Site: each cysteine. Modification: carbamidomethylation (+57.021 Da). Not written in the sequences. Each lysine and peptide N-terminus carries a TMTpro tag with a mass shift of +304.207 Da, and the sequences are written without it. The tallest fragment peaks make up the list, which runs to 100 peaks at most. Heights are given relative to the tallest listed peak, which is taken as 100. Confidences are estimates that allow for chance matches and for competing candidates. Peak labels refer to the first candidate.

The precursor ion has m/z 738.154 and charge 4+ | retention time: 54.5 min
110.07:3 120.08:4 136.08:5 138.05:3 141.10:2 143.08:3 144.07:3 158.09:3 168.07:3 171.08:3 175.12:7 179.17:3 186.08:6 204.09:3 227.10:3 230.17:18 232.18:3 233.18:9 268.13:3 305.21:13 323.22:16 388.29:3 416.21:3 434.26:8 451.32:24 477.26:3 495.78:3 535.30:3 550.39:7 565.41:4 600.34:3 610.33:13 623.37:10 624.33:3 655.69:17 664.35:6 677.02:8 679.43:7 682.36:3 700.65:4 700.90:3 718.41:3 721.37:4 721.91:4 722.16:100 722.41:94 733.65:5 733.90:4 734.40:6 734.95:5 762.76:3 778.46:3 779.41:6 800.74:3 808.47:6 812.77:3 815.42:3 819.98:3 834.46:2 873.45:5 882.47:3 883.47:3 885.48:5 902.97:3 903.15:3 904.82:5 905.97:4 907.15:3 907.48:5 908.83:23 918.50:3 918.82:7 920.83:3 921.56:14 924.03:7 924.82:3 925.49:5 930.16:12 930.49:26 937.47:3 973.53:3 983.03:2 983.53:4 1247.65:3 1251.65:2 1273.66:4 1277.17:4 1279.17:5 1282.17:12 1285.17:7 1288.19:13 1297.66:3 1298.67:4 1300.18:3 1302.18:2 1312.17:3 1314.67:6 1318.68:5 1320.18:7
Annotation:
451.32 → y1
550.39 → y2
679.43 → y3
808.47 → y4
921.56 → y5
734.95 → y7^2+
778.46 → y8^2+
762.76 → y14^3+
434.26 → b1
535.30 → b2
664.35 → b3
721.37 → b4
834.46 → b5
495.78 → b6^2+
1247.65 → b8
624.33 → b8^2+
677.02 → b12^3+
800.74 → b15^3+
973.53 → b6-NH3
722.16 → parent-CH4SO^4+
733.65 → parent-H2O^4+
733.90 → parent-NH3^4+
305.21 → tag ion
722.41 → parent-CH4SO^4+ isotope
Proposed peptides:
1. ETEGLRQEM(ox)SKDLEEVK (secure)
Mods: oxidation on M9; Chemical formula: C107[13C]21H216N26[15N]6O43S; Monoisotopic mass: 2948.5946 Da; Share of listed intensity explained: 44%; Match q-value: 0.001; From protein: Apolipoprotein A-I (APOA1, P02647); Location: 102-118; Protein's organism: Homo sapiens; Measured neutral mass: 2948.587 Da

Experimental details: The analysed material came from Homo sapiens. The proteins had been digested by trypsin. Instrument: Orbitrap Exploris 480, HCD.